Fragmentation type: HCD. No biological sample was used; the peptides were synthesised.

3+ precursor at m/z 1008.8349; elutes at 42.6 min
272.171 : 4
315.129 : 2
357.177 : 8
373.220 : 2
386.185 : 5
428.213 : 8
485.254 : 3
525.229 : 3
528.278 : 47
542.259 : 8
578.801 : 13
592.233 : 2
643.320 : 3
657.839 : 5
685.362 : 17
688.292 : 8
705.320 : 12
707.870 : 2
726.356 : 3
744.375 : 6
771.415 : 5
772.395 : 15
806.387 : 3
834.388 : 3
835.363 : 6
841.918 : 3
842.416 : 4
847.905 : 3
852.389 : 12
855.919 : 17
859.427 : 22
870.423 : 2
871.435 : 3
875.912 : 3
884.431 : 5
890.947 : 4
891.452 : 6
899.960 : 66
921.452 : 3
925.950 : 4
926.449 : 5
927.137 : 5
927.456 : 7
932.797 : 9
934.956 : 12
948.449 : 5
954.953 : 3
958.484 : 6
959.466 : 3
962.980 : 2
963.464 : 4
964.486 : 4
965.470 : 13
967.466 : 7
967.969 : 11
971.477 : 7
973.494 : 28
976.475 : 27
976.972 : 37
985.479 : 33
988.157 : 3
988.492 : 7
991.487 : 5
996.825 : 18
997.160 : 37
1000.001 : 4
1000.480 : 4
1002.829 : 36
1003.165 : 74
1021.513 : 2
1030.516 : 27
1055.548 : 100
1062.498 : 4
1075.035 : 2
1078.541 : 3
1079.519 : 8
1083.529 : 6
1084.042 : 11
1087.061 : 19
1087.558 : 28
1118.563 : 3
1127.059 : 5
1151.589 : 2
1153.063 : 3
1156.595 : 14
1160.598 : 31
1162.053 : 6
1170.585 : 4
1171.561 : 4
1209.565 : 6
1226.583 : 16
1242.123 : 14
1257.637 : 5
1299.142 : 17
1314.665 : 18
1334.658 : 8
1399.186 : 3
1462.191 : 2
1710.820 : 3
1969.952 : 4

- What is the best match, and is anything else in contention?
  IDQANYFLNFPC(cam)KVGTTPVSSPSQTPR
Certainty: 99%
Other candidates: none

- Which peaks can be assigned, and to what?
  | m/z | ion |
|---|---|
| 272.171 | y2 |
| 315.129 | int. DQA |
| 357.177 | b3 |
| 373.220 | y3 |
| 386.185 | int. PC(cam)K |
| 428.213 | b4 |
| 485.254 | int. PC(cam)KV |
| 525.229 | b5-NH3 |
| 528.278 | y10(2+) |
| 542.259 | b5 |
| 578.801 | y11(2+) |
| 643.320 | int. PC(cam)KVGT |
| 657.839 | y13(2+) |
| 685.362 | y6 |
| 688.292 | b6-NH3 |
| 705.320 | b6 |
| 771.415 | y15(2+) |
| 772.395 | y7 |
| 806.387 | b13(2+) |
| 834.388 | b7-H2O |
| 835.363 | b7-NH3 |
| 852.389 | b7 |
| 855.919 | b14(2+) |
| 859.427 | y8 |
| 875.912 | b15-NH3(2+) |
| 884.431 | b15(2+) |
| 890.947 | y17-H2O(2+) |
| 891.452 | y17-NH3(2+) |
| 899.960 | y17(2+) |
| 925.950 | b16-H2O(2+) |
| 926.449 | b16-NH3(2+) |
| 932.797 | y25(3+) |
| 934.956 | b16(2+) |
| 948.449 | b8-NH3 |
| 964.486 | y18-H2O(2+) |
| 965.470 | b8 |
| 973.494 | y18(2+) |
| 976.475 | b17-H2O(2+) |
| 976.972 | b17-NH3(2+) |
| 985.479 | b17(2+) |
| 1002.829 | precursor-H2O(3+) |
| 1003.165 | precursor-NH3(3+) |
| 1021.513 | y19-H2O(2+) |
| 1030.516 | y19(2+) |
| 1055.548 | y10 |
| 1062.498 | b9-NH3 |
| 1075.035 | b19-NH3(2+) |
| 1078.541 | y20-NH3(2+) |
| 1079.519 | b9 |
| 1083.529 | b19(2+) |
| 1087.061 | y20(2+) |
| 1087.558 | y20(2+)+i |
| 1127.059 | b20(2+) |
| 1151.589 | y21-H2O(2+) |
| 1156.595 | y11 |
| 1160.598 | y21(2+) |
| 1162.053 | b21-NH3(2+) |
| 1209.565 | b10-NH3 |
| 1226.583 | b10 |
| 1242.123 | y22(2+) |
| 1257.637 | y12 |
| 1299.142 | y23(2+) |
| 1314.665 | y13 |
| 1334.658 | y24(2+) |
| 1710.820 | b14 |
| 1969.952 | b17 |